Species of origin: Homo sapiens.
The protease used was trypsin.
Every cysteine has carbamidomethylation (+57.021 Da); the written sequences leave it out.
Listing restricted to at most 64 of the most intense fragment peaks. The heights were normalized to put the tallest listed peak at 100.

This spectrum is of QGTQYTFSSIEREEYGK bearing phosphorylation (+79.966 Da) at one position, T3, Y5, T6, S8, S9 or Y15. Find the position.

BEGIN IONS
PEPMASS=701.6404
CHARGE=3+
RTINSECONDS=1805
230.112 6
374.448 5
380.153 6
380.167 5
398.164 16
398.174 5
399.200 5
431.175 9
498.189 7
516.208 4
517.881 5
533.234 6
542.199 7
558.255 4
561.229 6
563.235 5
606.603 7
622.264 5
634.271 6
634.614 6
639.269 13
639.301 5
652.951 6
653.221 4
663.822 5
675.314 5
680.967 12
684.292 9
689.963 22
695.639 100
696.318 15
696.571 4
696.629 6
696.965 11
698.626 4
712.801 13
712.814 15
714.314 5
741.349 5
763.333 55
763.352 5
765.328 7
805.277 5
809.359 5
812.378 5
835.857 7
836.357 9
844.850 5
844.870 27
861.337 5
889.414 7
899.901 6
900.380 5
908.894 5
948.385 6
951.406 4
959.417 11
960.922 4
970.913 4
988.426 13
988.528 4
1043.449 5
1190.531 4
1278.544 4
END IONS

Site assignment: Y15 (QGTQYTFSSIEREEY[+79.9663]GK). The modification must be on Y15, not on S9, to fit y6 2+ at 431.175 and y6 at 861.337. Supporting ion data: y6 2+ at 431.175, y6 at 861.337 and y9 at 1190.531. Fit: Y15, not S8. Y15 fits y6 2+ at 431.175, y10 2+ at 639.269 and y11 2+ at 712.814; the alternative, T6, fails to.

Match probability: 0.98
Fragment annotation: 861.337 is y6, 431.175 is y6 2+, 1190.531 is y9, 639.269 is y10 2+, 712.814 is y11 2+, 763.333 is y12 2+, 844.870 is y13 2+, 908.894 is y14 2+, 959.417 is y15 2+, 835.857 is y13-H2O 2+, 836.357 is y13-NH3 2+, 899.901 is y14-H2O 2+, 900.380 is y14-NH3 2+, 398.164 is b4-NH3, 561.229 is b5-NH3, 809.359 is b7-NH3, 695.639 is prec-H2O 3+, 230.112 is TQ internal